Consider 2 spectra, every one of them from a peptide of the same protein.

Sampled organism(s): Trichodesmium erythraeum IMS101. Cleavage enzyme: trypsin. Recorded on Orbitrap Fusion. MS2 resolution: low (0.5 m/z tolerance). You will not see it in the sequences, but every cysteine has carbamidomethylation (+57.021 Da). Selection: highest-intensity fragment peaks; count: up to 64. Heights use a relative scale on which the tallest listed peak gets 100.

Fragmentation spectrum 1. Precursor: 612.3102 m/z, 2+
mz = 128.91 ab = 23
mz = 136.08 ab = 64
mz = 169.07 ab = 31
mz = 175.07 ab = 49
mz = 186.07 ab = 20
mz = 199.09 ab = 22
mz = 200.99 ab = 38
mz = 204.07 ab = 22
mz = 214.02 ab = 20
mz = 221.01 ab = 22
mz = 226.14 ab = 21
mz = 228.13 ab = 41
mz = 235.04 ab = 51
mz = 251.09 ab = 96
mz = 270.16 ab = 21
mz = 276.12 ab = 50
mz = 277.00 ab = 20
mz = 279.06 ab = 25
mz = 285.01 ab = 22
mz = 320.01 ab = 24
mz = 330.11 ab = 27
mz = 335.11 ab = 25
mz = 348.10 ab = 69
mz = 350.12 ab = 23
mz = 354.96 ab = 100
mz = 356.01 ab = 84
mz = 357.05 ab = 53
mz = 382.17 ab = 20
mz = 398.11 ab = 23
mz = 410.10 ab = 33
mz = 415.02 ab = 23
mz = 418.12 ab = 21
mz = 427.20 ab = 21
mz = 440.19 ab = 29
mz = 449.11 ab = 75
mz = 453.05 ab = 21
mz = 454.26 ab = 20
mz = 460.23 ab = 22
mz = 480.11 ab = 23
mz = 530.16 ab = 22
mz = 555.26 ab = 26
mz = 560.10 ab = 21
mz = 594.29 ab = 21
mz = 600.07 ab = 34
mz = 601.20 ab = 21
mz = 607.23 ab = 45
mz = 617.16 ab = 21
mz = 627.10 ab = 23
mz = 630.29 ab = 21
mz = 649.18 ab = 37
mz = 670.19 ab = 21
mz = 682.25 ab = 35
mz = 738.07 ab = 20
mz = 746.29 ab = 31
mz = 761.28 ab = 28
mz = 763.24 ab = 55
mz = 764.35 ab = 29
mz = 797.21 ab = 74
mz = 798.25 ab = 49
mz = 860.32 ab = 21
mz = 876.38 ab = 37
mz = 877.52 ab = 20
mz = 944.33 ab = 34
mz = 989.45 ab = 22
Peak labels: y4 at 449.11, b3 at 348.10, y7 at 763.24, b2 at 235.04, y8 at 876.38, y6 at 649.18, y7 M+1 at 764.35, b3-H2O at 330.11, y3 at 335.11, a3 at 320.01, y2 at 204.07, y9 at 989.45, y8 M+1 at 877.52, y7++ at 382.17, y2-H2O at 186.07
Proposed sequence: M[Oxidation]SIINSINMGK
Confidence: 99%

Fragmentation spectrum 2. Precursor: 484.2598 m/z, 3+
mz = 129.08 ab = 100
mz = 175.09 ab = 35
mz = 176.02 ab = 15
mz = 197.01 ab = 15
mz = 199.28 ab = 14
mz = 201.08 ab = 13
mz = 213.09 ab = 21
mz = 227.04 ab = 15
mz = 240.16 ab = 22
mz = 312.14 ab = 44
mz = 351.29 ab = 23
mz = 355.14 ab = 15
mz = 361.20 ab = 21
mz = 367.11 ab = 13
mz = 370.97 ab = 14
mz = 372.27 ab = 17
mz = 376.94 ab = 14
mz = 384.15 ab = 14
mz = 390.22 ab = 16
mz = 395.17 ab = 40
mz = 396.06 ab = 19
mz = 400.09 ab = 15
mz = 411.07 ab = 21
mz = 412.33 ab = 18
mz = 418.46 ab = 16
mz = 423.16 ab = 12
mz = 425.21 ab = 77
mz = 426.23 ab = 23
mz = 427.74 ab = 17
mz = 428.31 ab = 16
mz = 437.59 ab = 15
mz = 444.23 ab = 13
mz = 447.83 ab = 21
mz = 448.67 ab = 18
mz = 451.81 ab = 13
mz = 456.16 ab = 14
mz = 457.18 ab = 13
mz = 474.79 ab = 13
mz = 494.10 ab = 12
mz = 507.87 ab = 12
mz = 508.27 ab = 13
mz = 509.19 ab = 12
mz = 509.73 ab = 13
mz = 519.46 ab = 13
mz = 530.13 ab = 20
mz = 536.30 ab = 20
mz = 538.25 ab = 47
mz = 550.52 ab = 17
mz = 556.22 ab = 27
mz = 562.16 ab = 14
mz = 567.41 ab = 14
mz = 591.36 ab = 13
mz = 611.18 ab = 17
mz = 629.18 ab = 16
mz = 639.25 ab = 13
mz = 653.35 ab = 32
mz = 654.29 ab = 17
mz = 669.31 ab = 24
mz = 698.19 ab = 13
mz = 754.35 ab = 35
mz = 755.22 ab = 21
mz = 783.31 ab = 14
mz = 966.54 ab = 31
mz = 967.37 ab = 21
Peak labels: y3 at 425.21, y4 at 538.25, y2 at 312.14, y1 at 175.09, y6 at 754.35, y5 at 653.35, y8 at 966.54, y11++ at 669.31, y3 M+1 at 426.23, y8 M+1 at 967.37, y3++ at 213.09, y6 M+1 at 755.22, y5 M+1 at 654.29, b11++ at 639.25
Proposed sequence: IKENPDTDILHR
Confidence: 99%

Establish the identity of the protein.
Alpha-1,4 glucan phosphorylase (Tery_0218, Q119W7).

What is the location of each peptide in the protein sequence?
IKENPDTDILHR (590-601), MSIINSINMGK (800-810).

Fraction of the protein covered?
3% (23 of 850 residues).